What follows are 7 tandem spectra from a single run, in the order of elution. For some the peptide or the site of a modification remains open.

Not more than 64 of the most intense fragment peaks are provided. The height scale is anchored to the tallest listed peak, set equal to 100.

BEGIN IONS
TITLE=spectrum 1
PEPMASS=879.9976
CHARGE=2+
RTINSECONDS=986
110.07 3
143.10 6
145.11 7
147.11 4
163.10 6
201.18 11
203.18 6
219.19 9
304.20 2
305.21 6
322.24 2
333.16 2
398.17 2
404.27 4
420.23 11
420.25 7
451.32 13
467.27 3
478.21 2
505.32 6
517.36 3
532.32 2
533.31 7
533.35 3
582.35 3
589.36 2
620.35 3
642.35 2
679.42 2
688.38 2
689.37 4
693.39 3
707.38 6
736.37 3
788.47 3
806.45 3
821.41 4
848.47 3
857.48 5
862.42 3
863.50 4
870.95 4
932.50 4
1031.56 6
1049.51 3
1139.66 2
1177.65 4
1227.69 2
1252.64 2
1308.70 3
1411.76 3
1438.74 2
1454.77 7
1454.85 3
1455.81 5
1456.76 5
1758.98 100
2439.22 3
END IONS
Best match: (itraq8)-DLSSVGSVQMK(itraq8)
Probability: 85%
Modified residues: an iTRAQ 8-plex tag on the N-terminus and an iTRAQ 8-plex tag on K11; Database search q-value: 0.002; Stretches of unproven order: D1-L2, G6-Q9
Peaks accounted for: 451.32 y1, 582.35 y2, 1139.66 y8, 533.31 b2, 620.35 b3, 707.38 b4, 806.45 b5, 1177.65 b9, 1308.70 b10, 693.39 y3-17, 689.37 b4-18, 932.50 b7-18, 1031.56 b8-18, 505.32 a2, 1758.98 precursor, 305.21 cleaved tag

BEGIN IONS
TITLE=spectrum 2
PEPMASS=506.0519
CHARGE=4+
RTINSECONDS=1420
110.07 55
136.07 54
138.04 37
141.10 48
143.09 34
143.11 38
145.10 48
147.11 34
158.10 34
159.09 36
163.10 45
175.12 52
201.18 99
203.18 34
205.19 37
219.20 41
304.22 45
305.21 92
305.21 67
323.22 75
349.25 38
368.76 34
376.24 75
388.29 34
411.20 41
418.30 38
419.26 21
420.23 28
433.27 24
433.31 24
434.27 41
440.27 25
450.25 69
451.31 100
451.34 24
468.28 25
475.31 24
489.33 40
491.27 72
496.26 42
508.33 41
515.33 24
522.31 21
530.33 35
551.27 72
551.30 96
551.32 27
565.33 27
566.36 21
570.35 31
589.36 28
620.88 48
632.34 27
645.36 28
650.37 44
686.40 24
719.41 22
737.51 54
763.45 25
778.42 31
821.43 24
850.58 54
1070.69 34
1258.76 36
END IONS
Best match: (itraq8)-K(itraq8)LYGSTLVTGFAR
Probability: 85%
Modified residues: an iTRAQ 8-plex tag on the N-terminus and an iTRAQ 8-plex tag on K1; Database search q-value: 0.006; Stretches of unproven order: L2-G4, S5-T6, G10-A12
Peaks accounted for: 175.12 y1, 450.25 y4, 551.30 y5, 650.37 y6, 763.45 y7, 737.51 b1, 1070.69 b4, 1258.76 b6, 158.10 y1-17, 632.34 y6-18, 496.26 y10-17^2, 570.35 b5-18^2, 620.88 b6-18^2, 136.07 immonium Y

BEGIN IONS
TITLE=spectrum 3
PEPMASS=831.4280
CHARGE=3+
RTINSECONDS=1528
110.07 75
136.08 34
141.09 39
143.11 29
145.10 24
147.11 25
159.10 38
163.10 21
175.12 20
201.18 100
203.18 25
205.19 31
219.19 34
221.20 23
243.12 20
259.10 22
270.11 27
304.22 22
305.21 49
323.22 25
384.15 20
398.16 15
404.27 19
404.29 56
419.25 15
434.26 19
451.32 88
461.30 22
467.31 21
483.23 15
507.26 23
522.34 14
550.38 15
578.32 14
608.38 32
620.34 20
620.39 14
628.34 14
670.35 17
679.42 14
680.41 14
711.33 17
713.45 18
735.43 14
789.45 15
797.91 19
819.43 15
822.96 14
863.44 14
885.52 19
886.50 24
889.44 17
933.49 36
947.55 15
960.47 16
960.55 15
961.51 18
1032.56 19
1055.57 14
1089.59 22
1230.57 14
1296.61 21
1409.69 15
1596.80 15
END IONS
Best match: unassigned

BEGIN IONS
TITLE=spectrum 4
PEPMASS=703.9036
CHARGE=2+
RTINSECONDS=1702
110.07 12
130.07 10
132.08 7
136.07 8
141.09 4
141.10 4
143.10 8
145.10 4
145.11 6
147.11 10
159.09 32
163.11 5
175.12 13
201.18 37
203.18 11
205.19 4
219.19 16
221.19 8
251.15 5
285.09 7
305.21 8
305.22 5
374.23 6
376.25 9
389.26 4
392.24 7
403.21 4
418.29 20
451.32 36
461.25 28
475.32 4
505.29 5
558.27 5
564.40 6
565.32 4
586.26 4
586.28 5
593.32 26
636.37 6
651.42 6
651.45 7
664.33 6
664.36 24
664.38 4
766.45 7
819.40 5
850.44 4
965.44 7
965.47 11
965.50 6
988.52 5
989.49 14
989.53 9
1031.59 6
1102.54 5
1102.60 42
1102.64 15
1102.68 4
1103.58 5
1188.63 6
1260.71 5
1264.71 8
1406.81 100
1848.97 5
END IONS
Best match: not identified

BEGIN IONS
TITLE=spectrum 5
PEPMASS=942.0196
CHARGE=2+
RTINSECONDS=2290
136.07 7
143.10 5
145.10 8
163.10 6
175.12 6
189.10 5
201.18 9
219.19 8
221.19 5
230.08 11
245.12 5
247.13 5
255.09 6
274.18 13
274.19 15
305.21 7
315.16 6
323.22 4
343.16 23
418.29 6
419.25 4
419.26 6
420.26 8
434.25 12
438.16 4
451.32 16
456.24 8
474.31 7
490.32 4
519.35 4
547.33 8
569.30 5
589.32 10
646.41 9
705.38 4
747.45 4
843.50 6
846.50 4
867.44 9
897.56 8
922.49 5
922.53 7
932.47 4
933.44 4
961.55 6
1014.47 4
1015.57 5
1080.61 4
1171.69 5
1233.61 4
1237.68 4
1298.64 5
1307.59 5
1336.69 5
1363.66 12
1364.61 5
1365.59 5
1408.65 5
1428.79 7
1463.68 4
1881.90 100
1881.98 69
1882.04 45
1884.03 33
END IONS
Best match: (itraq8)-ELVTVDGYTVLDVR
Probability: 80%
Peaks accounted for: 175.12 y1, 274.19 y2, 922.49 y8, 1336.69 y12, 434.25 b1, 547.33 b2, 646.41 b3, 747.45 b4, 846.50 b5, 961.55 b6, 519.35 a2

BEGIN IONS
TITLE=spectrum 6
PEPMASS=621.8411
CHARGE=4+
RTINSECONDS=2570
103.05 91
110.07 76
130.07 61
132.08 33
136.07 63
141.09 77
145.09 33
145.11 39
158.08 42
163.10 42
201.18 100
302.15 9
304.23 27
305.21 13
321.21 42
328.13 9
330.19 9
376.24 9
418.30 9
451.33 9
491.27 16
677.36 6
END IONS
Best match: no peptide assigned

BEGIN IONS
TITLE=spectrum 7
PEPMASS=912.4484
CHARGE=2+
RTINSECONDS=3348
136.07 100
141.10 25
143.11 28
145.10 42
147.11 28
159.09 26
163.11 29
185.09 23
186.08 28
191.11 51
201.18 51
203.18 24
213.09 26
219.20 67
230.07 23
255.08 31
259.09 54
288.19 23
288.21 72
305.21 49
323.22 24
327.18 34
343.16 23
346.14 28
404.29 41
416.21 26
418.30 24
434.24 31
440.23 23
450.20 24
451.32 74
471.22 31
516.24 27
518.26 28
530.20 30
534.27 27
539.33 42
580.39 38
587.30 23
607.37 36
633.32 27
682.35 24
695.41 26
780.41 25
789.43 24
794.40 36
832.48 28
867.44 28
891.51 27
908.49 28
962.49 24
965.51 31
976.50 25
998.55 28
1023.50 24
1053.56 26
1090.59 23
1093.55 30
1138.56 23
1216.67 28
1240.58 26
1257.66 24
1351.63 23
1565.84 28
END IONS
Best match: none found

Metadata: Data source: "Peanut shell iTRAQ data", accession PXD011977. Organism: Arachis hypogaea. The sample: run type: fraction series; material: shell; extract: high-pH reversed-phase peptide fraction; itraq channels: mixed treatment conditions. Protease for the digest: trypsin. The instrument was TripleTOF 5600.